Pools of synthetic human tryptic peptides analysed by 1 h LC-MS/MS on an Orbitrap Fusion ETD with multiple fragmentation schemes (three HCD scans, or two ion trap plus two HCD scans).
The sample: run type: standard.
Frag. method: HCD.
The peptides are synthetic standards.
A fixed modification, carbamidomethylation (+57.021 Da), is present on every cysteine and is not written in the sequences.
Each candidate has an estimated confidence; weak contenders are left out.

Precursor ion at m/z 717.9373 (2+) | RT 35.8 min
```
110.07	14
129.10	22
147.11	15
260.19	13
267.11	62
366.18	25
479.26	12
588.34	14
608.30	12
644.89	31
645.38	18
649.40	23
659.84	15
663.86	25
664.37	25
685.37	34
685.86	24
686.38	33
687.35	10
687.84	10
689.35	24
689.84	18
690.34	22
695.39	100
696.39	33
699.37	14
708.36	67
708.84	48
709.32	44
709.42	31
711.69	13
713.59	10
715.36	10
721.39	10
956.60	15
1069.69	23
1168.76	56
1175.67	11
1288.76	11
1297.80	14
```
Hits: {"HEVIEINKVLLK": "99%"}
Modified residues: none
Precursor mass error: -0.4 ppm
Share of listed intensity explained: 41%
Bond coverage: 8 of 11
Observed mass: 1433.860 Da
Order not shown by the fragments: N7-L10
Fragment assignments: b2 = 267.11 | y10 = 1168.76 | parent-NH3++ = 709.42 | b11++ = 644.89 | b3 = 366.18 | y9 = 1069.69 | y11++ = 649.40 | y1-H2O = 129.10 | y1 = 147.11 | y8 = 956.60 | y11 = 1297.80 | b10++ = 588.34 | imm. H = 110.07 | y2 = 260.19 | b4 = 479.26 | b5 = 608.30 | b10 = 1175.67 | b11 = 1288.76 | b6 = 721.39